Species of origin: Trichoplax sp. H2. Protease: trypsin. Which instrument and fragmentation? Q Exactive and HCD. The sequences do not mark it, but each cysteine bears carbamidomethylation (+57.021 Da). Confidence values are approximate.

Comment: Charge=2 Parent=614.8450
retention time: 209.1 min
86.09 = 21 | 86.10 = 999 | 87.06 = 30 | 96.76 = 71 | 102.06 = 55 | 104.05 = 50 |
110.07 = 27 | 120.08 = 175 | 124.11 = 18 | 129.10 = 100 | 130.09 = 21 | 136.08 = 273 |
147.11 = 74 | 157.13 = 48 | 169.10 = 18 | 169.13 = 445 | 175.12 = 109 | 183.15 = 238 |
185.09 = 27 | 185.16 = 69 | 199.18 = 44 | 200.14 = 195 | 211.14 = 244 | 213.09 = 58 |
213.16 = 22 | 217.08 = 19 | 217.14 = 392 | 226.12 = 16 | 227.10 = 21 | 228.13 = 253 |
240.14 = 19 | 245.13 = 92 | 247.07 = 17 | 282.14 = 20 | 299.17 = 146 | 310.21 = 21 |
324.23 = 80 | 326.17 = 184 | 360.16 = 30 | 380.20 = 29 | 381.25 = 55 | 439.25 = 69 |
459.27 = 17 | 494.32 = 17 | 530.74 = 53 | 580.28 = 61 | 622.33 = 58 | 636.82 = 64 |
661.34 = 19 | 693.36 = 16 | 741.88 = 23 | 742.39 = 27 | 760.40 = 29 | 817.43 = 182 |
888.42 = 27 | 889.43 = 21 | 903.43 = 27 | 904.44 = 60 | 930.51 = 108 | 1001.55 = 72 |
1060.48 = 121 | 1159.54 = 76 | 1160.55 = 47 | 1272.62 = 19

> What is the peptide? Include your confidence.
NLAIGVNCLVR, probability 0.99

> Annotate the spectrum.
  86.10 imm(L/I)
  87.06 a1
  175.12 y1
  200.14 a2
  228.13 b2
  282.14 b3-NH3
  299.17 b3
  661.34 y5
  760.40 y6
  817.43 y7
  930.51 y8
  1001.55 y9

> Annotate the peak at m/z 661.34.
The ion y5 accounts for m/z 661.34: the last 5 residues (NCLVR), charge 1+.

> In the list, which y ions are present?
y1, y5, y6, y7, y8 and y9.

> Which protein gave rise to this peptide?
Glucose-methanol-choline oxidoreductase N-terminal domain-containing protein (TRIADDRAFT_53208, B3RNL5, Trichoplax adhaerens), residues 211 to 221.

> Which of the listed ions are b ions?
b2 and b3.